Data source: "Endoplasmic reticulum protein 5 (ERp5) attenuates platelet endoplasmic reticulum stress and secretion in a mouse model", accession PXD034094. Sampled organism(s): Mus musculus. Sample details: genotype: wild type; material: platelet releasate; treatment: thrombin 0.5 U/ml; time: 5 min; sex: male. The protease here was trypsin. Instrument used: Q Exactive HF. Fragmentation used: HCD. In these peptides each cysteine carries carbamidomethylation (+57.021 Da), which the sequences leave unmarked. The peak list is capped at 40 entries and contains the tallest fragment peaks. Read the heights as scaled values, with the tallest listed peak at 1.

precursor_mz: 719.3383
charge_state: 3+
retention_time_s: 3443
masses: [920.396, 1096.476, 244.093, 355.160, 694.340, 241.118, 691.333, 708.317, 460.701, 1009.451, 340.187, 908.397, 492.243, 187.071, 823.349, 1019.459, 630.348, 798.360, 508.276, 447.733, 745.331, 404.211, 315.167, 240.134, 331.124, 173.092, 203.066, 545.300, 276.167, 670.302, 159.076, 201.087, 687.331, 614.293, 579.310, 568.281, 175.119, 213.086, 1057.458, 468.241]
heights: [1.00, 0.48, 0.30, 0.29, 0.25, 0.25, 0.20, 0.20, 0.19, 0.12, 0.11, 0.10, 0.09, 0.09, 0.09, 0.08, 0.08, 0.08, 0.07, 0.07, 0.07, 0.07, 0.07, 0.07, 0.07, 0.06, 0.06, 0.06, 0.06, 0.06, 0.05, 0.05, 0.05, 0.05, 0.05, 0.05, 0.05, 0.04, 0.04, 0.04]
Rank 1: [Delta:H(2)C(2)]-VDVPAADLSDQVPDTDSETR 0.85
Calculated monoisotopic mass: 2154.9917 Da
Precursor mass error: +0.6 ppm
Share of listed intensity explained: 66%
Cleavages seen: 12 of 19
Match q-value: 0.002
Protein: Complement C3 (C3, P01027)
Protein's organism: Mus musculus
Precursor neutral mass: 2154.993 Da
Order not shown by the fragments: V1-D2, P4-A5, L8-Q11, T15-D16, S17-E18
Annotation: {"920.396": "y8", "244.093": "internal DQ", "355.160": "internal PAAD", "694.340": "b7", "241.118": "b2", "708.317": "y6", "460.701": "y8++", "340.187": "b3", "492.243": "y4", "187.071": "internal AD", "823.349": "y7", "1019.459": "y9", "508.276": "b5", "240.134": "internal PAA", "331.124": "internal SDQ", "203.066": "internal SD", "276.167": "y2", "159.076": "internal AD-CO", "579.310": "b6", "175.119": "y1", "213.086": "internal PD", "468.241": "internal PAADL"}